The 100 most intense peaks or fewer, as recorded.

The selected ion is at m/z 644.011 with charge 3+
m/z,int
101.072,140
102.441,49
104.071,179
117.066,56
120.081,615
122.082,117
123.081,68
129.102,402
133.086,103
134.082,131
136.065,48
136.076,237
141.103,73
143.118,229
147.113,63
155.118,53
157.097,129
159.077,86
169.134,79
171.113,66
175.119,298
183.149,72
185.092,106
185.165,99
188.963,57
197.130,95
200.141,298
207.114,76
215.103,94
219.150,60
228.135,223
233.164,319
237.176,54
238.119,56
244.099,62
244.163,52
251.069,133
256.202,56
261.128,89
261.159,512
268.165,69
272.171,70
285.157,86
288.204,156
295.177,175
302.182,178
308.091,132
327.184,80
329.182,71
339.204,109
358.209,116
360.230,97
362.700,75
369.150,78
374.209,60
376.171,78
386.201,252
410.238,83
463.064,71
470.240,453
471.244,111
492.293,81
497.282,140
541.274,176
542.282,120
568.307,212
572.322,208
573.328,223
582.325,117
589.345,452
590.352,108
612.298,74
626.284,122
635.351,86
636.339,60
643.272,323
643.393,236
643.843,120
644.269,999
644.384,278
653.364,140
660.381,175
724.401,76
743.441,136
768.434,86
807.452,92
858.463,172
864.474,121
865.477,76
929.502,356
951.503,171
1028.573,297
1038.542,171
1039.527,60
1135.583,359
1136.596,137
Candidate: [Carbamidomethyl]-AVGTPVAAAPSSGFAPGFLR [60%]; alternatively anything else [40%]
Observed mass: 1929.011 Da
What each peak is: y1 at 175.119, y2 at 288.204, y4 at 492.293, y5 at 589.345, y5(2+) at 295.177, y6 at 660.381, y7 at 807.452, y8 at 864.474, y9 at 951.503, y10 at 1038.542, y11 at 1135.583, y11(2+) at 568.307, b2 at 228.135, b3 at 285.157, b4 at 386.201, b6 at 582.325, b7 at 653.364, b8 at 724.401, y5-17 at 572.322, b7-18 at 635.351, a1 at 101.072, a2 at 200.141, a4 at 358.209, internal-PVA at 268.165, internal-PVAA at 339.204, internal-PVAAA at 410.238, imm(F) at 120.081, y5+i at 590.352, y8+i at 865.477, y11+i at 1136.596

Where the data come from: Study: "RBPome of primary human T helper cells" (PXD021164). The sample was obtained from Homo sapiens. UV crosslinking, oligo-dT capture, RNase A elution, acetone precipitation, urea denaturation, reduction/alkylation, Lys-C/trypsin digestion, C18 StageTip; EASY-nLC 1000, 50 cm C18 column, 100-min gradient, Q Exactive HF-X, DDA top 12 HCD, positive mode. Experimental condition: material: CD4+ T helper cells (TH0 culture); treatment: UV crosslinking; extract: oligo-dT RNA interactome capture eluate, RNase treated. The digesting enzyme was trypsin. Ions fragmented via HCD.